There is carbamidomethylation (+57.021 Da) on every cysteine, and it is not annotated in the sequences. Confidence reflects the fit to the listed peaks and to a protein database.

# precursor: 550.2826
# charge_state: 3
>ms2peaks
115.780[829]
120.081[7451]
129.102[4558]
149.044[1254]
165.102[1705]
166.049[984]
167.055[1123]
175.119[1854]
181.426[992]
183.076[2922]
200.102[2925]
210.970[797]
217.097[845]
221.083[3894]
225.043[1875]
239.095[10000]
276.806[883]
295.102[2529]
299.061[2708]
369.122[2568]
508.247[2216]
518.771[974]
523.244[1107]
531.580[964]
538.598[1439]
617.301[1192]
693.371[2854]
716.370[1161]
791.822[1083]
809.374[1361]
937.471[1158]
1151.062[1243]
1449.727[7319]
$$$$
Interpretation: AQGAADVVKDKTGM[+15.9949]NK
Assignment confidence: highly likely, 90%
Modified residues: oxidation on M14 | Error: +0.6 ppm
What each peak is: 129.102 y1-H2O, 183.076 b2-NH3, 200.102 b2, 518.771 y9^2, 617.301 y11-NH3^2, 716.370 y14-H2O^2, 809.374 y7, 937.471 y8, 1449.727 y14

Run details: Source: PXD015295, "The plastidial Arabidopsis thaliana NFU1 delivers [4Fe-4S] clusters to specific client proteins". The sample was taken from Arabidopsis thaliana. Proteins were cut into peptides with trypsin. The instrument used was Q Exactive. Fragment peaks have been charge-reduced to 1+ wherever their charge could be determined.